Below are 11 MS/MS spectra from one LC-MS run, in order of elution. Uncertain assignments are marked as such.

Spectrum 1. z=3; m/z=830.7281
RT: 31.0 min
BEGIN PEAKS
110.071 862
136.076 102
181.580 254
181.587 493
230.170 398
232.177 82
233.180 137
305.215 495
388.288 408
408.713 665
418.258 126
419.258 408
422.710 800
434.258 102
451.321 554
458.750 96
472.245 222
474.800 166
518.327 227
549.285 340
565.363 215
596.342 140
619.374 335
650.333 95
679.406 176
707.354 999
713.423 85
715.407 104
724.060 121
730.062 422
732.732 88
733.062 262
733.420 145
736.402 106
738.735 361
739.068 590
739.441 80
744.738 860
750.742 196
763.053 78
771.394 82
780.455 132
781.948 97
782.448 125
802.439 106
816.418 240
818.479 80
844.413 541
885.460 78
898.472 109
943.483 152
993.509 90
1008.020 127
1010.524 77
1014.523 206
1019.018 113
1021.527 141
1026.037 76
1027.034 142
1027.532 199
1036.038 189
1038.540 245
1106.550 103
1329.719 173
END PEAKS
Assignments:
mz,ion
110.071,immonium H
136.076,immonium Y
305.215,tag ion
422.710,b5 2+
434.258,b1
451.321,y1
472.245,b6 2+
549.285,b2
565.363,y2
650.333,b3
679.406,y3
707.354,b4
780.455,y4
816.418,a5
844.413,b5
943.483,b6
1106.550,b7
Interpretation: [TMTpro]-EDTGHVYM[Oxidation]NNDNTNNK[TMTpro] (prob. 99%)
Observed mass: 2489.162 Da

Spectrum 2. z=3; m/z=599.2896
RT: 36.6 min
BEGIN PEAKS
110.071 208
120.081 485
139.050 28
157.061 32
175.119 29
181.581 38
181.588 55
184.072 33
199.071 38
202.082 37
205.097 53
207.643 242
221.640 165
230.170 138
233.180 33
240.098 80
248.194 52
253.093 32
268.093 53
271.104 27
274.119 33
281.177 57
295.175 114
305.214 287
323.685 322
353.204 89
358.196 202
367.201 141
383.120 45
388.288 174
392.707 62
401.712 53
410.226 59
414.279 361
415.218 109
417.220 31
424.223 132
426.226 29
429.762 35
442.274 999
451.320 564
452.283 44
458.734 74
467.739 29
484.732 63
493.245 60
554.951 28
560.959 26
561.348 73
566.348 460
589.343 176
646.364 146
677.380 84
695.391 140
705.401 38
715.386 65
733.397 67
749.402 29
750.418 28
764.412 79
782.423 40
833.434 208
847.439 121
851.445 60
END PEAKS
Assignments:
mz,ion
110.071,immonium H
120.081,immonium F
184.072,internal-SN-H2O
202.082,internal-SN
205.097,internal-FG
221.640,b1 2+
295.175,b2 2+
305.214,tag ion
323.685,b3 2+
358.196,b4-H2O 2+
367.201,b4 2+
414.279,a1
415.218,b5-H2O 2+
424.223,b5 2+
426.226,y5-H3PO4 2+
442.274,b1
451.320,y1
458.734,b6-H3PO4 2+
561.348,a2
566.348,y2
589.343,b2
646.364,b3
677.380,y3-H2O
695.391,y3
705.401,a4
715.386,b4-H2O
733.397,b4
764.412,y4-H2O
782.423,y4
847.439,b5
851.445,y5-H3PO4
Interpretation: [TMTpro]-HFGSNS[Phospho]SEDK[TMTpro] (prob. 85%) / [TMTpro]-HFGSNSS[Phospho]EDK[TMTpro] (prob. 15%)
Localization is not certain.
Observed mass: 1794.847 Da

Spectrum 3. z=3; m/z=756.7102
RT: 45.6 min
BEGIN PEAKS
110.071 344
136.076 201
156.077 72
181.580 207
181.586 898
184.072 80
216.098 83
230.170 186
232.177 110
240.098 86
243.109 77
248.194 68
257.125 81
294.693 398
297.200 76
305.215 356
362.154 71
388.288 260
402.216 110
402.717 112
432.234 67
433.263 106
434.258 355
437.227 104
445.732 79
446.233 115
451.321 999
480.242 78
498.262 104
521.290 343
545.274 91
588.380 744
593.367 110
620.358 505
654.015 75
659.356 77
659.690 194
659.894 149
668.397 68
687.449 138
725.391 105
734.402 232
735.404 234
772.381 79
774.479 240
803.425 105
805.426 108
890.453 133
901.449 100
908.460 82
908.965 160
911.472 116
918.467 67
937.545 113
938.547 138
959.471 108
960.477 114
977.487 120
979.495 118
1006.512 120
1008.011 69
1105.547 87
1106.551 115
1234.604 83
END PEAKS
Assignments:
mz,ion
110.071,immonium H
136.076,immonium Y
216.098,internal-SQ
257.125,internal-QQ
294.693,y2 2+
305.215,tag ion
434.258,b1
451.321,y1
521.290,b2
588.380,y2
620.358,b3
687.449,y3
734.402,b4
774.479,y4
803.425,b5-H3PO4
890.453,b6-H3PO4
937.545,y5
977.487,b7-H3PO4
1105.547,b8-H3PO4
1106.551,b8-H3PO4 iso1
Interpretation: [TMTpro]-ESVNS[Phospho]SSQQYSVHK[TMTpro] (prob. 70%) / [TMTpro]-ESVNSSS[Phospho]QQYSVHK[TMTpro] (prob. 15%) / [TMTpro]-ESVNSS[Phospho]SQQYSVHK[TMTpro] (prob. 15%)
Localization is not certain.
Observed mass: 2267.109 Da

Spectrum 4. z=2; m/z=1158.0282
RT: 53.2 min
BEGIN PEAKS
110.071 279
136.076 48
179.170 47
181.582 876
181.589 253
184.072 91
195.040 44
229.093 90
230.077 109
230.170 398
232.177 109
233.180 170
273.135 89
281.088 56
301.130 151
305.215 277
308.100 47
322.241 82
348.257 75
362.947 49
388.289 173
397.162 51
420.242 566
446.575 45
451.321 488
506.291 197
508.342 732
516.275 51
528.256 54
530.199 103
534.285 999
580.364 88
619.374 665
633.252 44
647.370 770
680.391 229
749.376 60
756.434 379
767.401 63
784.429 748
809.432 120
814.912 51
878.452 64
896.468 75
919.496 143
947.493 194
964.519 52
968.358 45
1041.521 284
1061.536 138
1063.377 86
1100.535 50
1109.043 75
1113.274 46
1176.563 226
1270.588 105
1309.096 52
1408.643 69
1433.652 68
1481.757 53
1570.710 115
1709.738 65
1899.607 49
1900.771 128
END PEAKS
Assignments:
mz,ion
110.071,immonium H
136.076,immonium Y
230.077,internal-ND
273.135,internal-HY-CO
301.130,internal-HY
305.215,tag ion
420.242,b1
451.321,y1
506.291,a2
508.342,y2
516.275,b2-H2O
528.256,internal-NIHY
530.199,internal-HYND
534.285,b2
619.374,a3
647.370,b3
680.391,y4
756.434,a4
767.401,b4-NH3
784.429,b4
809.432,y5
878.452,y6-H3PO4
919.496,a5
947.493,b5
1041.521,y7-H3PO4
1061.536,b6
1109.043,parent-H3PO4 2+
1176.563,b7
1270.588,y9-H3PO4
1408.643,b9-H3PO4
1433.652,y10-H3PO4
1570.710,y11-H3PO4
1709.738,b12-H3PO4
Interpretation: [TMTpro]-DNIHYNDYS[Phospho]EGDGK[TMTpro] (prob. 99%)
Observed mass: 2314.042 Da

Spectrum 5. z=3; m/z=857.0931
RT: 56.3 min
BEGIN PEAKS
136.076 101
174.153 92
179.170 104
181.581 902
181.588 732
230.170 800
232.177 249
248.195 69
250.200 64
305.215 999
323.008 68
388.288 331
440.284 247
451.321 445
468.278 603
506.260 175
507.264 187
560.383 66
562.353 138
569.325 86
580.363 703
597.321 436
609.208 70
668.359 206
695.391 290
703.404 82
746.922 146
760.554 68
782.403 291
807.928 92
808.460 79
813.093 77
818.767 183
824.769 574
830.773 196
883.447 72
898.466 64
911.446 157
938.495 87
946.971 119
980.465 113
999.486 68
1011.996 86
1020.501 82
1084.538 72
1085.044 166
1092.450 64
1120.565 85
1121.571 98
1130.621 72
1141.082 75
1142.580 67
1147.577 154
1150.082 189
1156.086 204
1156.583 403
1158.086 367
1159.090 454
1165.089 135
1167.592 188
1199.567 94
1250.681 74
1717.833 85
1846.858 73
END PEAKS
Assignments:
mz,ion
136.076,immonium Y
305.215,tag ion
440.284,a1
451.321,y1
468.278,b1
562.353,y2-H2O
569.325,a2
580.363,y2
597.321,b2
668.359,b3
695.391,y3
782.403,b4
883.447,a5
911.446,b5
980.465,b6-H3PO4
Interpretation: [TMTpro]-YEANES[Phospho]SNK[TMTpro]YDEK[TMTpro] (prob. 45%) / [TMTpro]-YEANESS[Phospho]NK[TMTpro]YDEK[TMTpro] (prob. 25%) / [TMTpro]-YEANESSNK[TMTpro]Y[Phospho]DEK[TMTpro] (prob. 25%)
Localization is not certain.
Observed mass: 2568.257 Da

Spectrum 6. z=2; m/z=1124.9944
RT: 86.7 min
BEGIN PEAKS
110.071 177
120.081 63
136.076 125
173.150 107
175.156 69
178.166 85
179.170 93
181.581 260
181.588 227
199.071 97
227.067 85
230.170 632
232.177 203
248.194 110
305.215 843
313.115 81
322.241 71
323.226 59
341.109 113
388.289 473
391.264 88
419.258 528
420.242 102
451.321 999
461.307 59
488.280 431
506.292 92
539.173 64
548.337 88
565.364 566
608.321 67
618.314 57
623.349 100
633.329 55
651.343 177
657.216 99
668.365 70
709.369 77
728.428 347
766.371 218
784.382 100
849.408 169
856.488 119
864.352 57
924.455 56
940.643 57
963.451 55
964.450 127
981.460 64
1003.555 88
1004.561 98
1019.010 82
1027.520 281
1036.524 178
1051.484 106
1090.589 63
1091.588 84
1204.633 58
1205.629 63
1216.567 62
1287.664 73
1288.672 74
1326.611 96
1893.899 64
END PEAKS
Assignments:
mz,ion
120.081,immonium F
136.076,immonium Y
305.215,tag ion
391.264,a1
419.258,b1
451.321,y1
488.280,b2-H3PO4
548.337,y2-NH3
565.364,y2
651.343,b3-H3PO4
728.428,y3
766.371,b4-H3PO4
856.488,y4
864.352,b4
1003.555,y5
1004.561,y5 iso1
1090.589,y6
1091.588,y6 iso1
1204.633,y7
1205.629,y7 iso1
1287.664,y8-H3PO4
1288.672,y8-H3PO4 iso1
Interpretation: [TMTpro]-NS[Phospho]YDT[Phospho]NSFQYNK[TMTpro] (prob. 95%)
Observed mass: 2247.974 Da

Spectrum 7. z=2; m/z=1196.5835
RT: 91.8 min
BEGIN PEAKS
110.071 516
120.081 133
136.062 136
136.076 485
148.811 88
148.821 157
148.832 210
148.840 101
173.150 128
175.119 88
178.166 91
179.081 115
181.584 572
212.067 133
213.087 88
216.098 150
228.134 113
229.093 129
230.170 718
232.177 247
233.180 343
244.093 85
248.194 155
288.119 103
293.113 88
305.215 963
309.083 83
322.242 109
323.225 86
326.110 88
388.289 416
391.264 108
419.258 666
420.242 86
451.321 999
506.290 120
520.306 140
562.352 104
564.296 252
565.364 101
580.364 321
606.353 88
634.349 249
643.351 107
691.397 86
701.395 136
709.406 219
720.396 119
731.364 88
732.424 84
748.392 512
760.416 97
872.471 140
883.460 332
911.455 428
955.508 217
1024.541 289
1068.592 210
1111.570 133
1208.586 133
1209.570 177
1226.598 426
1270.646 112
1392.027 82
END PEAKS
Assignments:
mz,ion
136.076,immonium Y
216.098,internal-TN
229.093,internal-NN
293.113,internal-YE
305.215,tag ion
391.264,a1
419.258,b1
451.321,y1
520.306,b2
562.352,y2-H2O
580.364,y2
606.353,a3
634.349,b3
691.397,y3-H2O
709.406,y3
720.396,a4
731.364,b4-NH3
748.392,b4
872.471,y4
883.460,a5
911.455,b5
955.508,y5-H3PO4
1024.541,b6
1068.592,y6-H3PO4
1111.570,b7
1208.586,b8-H2O
1209.570,b8-NH3
1226.598,b8
1270.646,y8-H3PO4
Interpretation: [TMTpro]-NTNNYLSDIT[Phospho]YEEK[TMTpro] (prob. 99%)
Observed mass: 2391.152 Da

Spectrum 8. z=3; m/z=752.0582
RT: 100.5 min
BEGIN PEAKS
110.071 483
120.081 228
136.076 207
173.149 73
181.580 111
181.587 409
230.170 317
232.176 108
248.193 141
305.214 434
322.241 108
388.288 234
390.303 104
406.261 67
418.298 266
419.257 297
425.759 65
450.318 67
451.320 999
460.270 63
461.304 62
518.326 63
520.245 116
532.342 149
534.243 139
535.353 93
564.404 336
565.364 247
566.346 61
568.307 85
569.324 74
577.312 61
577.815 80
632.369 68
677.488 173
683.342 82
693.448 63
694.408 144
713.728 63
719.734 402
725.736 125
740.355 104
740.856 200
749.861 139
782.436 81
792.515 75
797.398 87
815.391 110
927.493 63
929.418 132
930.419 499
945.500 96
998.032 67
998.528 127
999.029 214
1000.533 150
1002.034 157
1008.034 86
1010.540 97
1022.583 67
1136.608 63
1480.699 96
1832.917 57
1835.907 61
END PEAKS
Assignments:
mz,ion
120.081,immonium F
305.214,tag ion
390.303,a1
418.298,b1
425.759,b4 2+
451.320,y1
460.270,b5-H3PO4 2+
564.404,y2
565.364,b2
568.307,b7-H3PO4 2+
677.488,y3
694.408,b3
740.355,b10-H3PO4 2+
792.515,y4
1136.608,y7
Interpretation: [TMTpro]-IFERS[Phospho]TDNDDLLK[TMTpro] (prob. 90%) / [TMTpro]-IFERST[Phospho]DNDDLLK[TMTpro] (prob. 5%)
Localization is not certain.
Observed mass: 2253.153 Da

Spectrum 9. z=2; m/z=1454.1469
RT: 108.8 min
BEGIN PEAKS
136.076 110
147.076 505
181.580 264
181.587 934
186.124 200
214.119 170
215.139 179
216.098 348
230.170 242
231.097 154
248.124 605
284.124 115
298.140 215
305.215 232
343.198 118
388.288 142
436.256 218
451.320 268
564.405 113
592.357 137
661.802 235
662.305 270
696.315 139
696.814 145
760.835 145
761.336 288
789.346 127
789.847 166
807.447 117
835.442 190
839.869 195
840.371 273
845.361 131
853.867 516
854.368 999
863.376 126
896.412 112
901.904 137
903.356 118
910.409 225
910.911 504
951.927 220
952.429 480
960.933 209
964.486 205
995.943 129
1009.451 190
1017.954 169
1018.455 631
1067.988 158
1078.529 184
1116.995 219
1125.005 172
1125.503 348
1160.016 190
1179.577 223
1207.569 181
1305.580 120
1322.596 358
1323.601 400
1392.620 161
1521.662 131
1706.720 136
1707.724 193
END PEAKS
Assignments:
mz,ion
147.076,y1
231.097,y2-NH3
248.124,y2
305.215,tag ion
343.198,y3-H2O
436.256,b1
592.357,b2
789.346,b11-H3PO4 2+
789.847,b11-H3PO4 2+ iso1
807.447,a4
835.442,b4
853.867,b12-H3PO4 2+
854.368,b12-H3PO4 2+ iso1
910.409,b13-H3PO4 2+
960.933,b14-H3PO4 2+
964.486,b5
1017.954,b15-H3PO4 2+
1078.529,b6
1125.005,b17-H3PO4 2+
1125.503,b17-H3PO4 2+ iso1
1179.577,a7
1207.569,b7
1305.580,b8-NH3
1322.596,b8
1323.601,b8 iso1
1706.720,b12-H3PO4
1707.724,b12-H3PO4 iso1
Interpretation: [TMTpro]-MRNEENEDS[Phospho]EGELTNVDSIITQ (prob. 99%)
Observed mass: 2906.279 Da

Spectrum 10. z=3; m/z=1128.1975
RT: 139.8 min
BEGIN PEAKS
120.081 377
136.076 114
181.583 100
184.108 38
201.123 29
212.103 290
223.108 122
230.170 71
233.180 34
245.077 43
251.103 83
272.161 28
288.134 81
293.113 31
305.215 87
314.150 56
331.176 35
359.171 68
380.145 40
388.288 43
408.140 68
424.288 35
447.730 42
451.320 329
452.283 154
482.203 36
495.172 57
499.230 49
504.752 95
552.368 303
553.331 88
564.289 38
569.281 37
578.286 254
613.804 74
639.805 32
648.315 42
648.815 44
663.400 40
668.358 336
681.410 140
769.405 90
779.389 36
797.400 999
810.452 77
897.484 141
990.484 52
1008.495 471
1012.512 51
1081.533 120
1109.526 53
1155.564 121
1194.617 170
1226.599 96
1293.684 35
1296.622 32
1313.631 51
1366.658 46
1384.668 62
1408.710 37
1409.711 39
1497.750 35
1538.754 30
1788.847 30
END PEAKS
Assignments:
mz,ion
120.081,immonium F
136.076,immonium Y
184.108,internal-PN-CO
201.123,internal-IS
212.103,internal-PN
223.108,internal-SY-CO
245.077,internal-DE
251.103,internal-SY
272.161,internal-SAI
293.113,internal-YE
305.215,tag ion
359.171,internal-PNF
380.145,internal-SYE
408.140,internal-YED
424.288,a1
451.320,y1
452.283,b1
495.172,internal-SYED
552.368,y2
553.331,b2
663.400,y3-H2O
668.358,b3
681.410,y3
769.405,a4
779.389,b4-H2O
797.400,b4
810.452,y4
897.484,y5
990.484,b6-H2O
1008.495,b6
1012.512,y6
1081.533,y7-H3PO4
1155.564,b7
1194.617,y8-H3PO4
1226.599,b8
1293.684,y9-H3PO4
1313.631,b9
1366.658,b10-H2O
1384.668,b10
1408.710,y10-H3PO4
1409.711,y10-H3PO4 iso1
1497.750,b11
Interpretation: [TMTpro]-FTDEPNFASAISYEDVLS[Phospho]DSEETK[TMTpro] (prob. 99%)
Observed mass: 3381.571 Da

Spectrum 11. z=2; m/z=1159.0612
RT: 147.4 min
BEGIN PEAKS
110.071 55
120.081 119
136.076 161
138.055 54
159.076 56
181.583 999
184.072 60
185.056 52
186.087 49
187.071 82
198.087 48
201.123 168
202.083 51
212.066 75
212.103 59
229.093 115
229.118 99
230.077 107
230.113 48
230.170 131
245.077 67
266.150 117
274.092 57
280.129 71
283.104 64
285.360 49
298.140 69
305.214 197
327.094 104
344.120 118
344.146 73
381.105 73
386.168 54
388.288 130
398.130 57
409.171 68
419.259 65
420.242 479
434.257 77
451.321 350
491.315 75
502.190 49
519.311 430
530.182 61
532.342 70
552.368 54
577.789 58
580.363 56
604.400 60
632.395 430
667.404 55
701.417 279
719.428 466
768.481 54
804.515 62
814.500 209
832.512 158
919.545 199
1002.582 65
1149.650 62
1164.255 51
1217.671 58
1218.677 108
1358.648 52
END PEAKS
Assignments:
mz,ion
229.118,y2-H2O
305.214,tag ion
344.120,internal-NND
344.146,y3-NH3
420.242,b1
491.315,a2
519.311,b2
604.400,a3
632.395,b3
701.417,b4-H2O
719.428,b4
804.515,a5
814.500,b5-H2O
832.512,b5
919.545,b6
1002.582,b7-H2O
1217.671,b9-H3PO4
Interpretation: [TMTpro]-DVISISTQS[Phospho]IDIDANNDL (prob. 55%) / [TMTpro]-DVISIST[Phospho]QSIDIDANNDL (prob. 35%)
Localization is not certain.
Observed mass: 2316.108 Da

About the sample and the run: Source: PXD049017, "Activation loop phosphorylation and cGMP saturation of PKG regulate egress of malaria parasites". Source species: Plasmodium falciparum 3D7. Cleavage enzyme: trypsin. MS/MS on Orbitrap Eclipse, fragmentation by HCD.